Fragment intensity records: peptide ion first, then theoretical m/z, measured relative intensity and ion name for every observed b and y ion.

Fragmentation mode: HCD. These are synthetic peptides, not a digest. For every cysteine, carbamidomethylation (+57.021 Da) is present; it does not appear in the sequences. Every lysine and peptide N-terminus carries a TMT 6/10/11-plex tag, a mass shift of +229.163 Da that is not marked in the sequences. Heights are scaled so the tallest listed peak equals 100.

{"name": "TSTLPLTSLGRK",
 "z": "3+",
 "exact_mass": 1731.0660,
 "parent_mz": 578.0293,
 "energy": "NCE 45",
 "mz": [266.692, 331.218, 351.745, 376.276, 395.261, 418.250, 445.785, 519.298, 532.377, 550.853, 589.398, 607.395, 632.382, 657.919, 678.906, 701.435, 702.482, 729.434, 789.514, 842.518, 890.562, 943.566, 1003.646, 1030.598, 1100.699, 1200.704, 1213.783, 1314.831],
 "rel_int": [1, 17, 2, 43, 3, 26, 2, 88, 2, 25, 5, 6, 100, 2, 3, 5, 4, 4, 13, 9, 11, 13, 8, 2, 52, 2, 3, 2],
 "assignment": ["y2²⁺", "b1", "y4²⁺", "y1", "y5²⁺", "b2", "y6²⁺", "b3", "y2", "y8²⁺", "y3", "y9²⁺", "b4", "y10²⁺", "b11²⁺", "y11²⁺", "y4", "b5", "y5", "b6", "y6", "b7", "y7", "b8", "y8", "b10", "y9", "y10"]}

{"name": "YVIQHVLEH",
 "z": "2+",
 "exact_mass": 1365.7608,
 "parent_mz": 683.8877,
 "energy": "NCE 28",
 "mz": [156.077, 285.119, 393.234, 398.203, 435.755, 485.290, 492.302, 497.272, 541.832, 605.386, 606.353, 634.331, 733.445, 762.389, 870.503, 875.473, 969.572, 974.542, 1082.656, 1211.699],
 "rel_int": [66, 24, 7, 34, 71, 63, 10, 11, 38, 16, 100, 8, 60, 3, 53, 3, 54, 3, 40, 53],
 "assignment": ["y1", "y2", "b1", "y3", "b5²⁺", "b6²⁺", "b2", "y4", "b7²⁺", "b3", "b8²⁺", "y5", "b4", "y6", "b5", "y7", "b6", "y8", "b7", "b8"]}

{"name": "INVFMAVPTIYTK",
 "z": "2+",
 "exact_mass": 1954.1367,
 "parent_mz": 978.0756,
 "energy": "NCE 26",
 "mz": [343.254, 556.366, 640.387, 703.434, 834.474, 905.512, 951.571, 1004.580, 1050.640],
 "rel_int": [14, 29, 14, 14, 14, 29, 100, 71, 14],
 "assignment": ["b1", "b3", "y3", "b4", "b5", "b6", "y6", "b7", "y7"]}

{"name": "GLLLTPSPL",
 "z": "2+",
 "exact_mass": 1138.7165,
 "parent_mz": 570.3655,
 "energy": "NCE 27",
 "mz": [229.155, 316.187, 413.239, 513.360, 514.287, 626.444, 727.492, 911.576],
 "rel_int": [100, 3, 24, 3, 10, 14, 60, 55],
 "assignment": ["y2", "y3", "y4", "b3", "y5", "b4", "b5", "b7"]}

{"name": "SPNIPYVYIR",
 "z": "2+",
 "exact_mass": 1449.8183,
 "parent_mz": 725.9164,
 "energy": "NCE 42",
 "mz": [175.119, 288.203, 317.202, 405.729, 414.255, 451.266, 528.298, 550.335, 641.382, 713.398, 738.435, 810.451, 901.498, 923.535, 1000.567, 1037.578, 1134.631, 1163.630],
 "rel_int": [97, 20, 100, 1, 3, 17, 95, 9, 96, 6, 3, 52, 25, 8, 9, 6, 32, 2],
 "assignment": ["y1", "y2", "b1", "y6²⁺", "b2", "y3", "b3", "y4", "b4", "y5", "b5", "y6", "b6", "y7", "b7", "y8", "y9", "b8"]}

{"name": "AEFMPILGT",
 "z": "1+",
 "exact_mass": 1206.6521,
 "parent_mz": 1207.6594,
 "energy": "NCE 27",
 "mz": [301.207, 430.250, 500.308, 577.318, 631.348, 708.359, 805.412, 918.496, 1031.580, 1088.601],
 "rel_int": [3, 10, 8, 25, 3, 100, 7, 43, 59, 23],
 "assignment": ["b1", "b2", "y5", "b3", "y6", "b4", "b5", "b6", "b7", "b8"]}

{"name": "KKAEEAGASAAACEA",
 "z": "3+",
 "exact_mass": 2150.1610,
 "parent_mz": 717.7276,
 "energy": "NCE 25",
 "mz": [219.098, 379.128, 450.165, 572.886, 736.956, 780.472, 815.990, 851.509, 887.027, 967.043],
 "rel_int": [15, 57, 14, 6, 14, 19, 37, 79, 100, 22],
 "assignment": ["y2", "y3", "y4", "b4²⁺", "b8²⁺", "b9²⁺", "b10²⁺", "b11²⁺", "b12²⁺", "b13²⁺"]}

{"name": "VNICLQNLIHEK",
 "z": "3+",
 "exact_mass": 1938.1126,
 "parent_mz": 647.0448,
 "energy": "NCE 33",
 "mz": [321.692, 329.239, 376.276, 378.234, 434.776, 443.282, 491.798, 505.318, 555.827, 556.366, 612.369, 642.377, 692.384, 716.396, 717.908, 755.461, 782.429, 805.948, 829.480, 868.545, 957.539, 982.588, 1071.582, 1184.666, 1223.731, 1297.750],
 "rel_int": [67, 4, 28, 16, 5, 6, 7, 46, 2, 15, 2, 100, 2, 28, 9, 32, 5, 3, 21, 5, 11, 6, 15, 11, 1, 9],
 "assignment": ["y3²⁺", "b1", "y1", "y4²⁺", "y5²⁺", "b2", "y6²⁺", "y2", "y7²⁺", "b3", "y8²⁺", "y3", "y9²⁺", "b4", "b10²⁺", "y4", "b11²⁺", "y11²⁺", "b5", "y5", "b6", "y6", "b7", "b8", "y8", "b9"]}